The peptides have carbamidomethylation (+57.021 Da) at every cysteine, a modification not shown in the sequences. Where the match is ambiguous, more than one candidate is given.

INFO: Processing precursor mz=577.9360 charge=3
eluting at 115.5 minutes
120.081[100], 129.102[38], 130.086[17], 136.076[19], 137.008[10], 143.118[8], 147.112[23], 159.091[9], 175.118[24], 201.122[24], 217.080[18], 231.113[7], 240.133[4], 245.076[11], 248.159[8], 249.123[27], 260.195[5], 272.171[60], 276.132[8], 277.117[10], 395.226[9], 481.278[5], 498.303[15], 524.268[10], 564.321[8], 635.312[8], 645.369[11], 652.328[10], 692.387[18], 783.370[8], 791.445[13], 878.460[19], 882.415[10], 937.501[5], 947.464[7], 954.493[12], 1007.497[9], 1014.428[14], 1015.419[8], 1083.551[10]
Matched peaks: imm F at 120.081, imm Y at 136.076, y1+ at 175.118, a2+ at 217.080, b2+ at 245.076, y4+ at 564.321, y5+ at 692.387, y6+ at 791.445, y8+ at 1083.551
Best candidate: DEQFEEYVQNFKR, near certain, 99%
PTMs: none | Elemental formula: C77H110N20O26 | Monoisotopic mass: 1730.7900 Da | Bond coverage: 6 of 12 | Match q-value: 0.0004

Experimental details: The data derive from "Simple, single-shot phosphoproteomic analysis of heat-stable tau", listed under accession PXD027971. The study covers Macaca mulatta and Rattus norvegicus. Digest: trypsin. Tandem mass spectra were obtained on Q Exactive.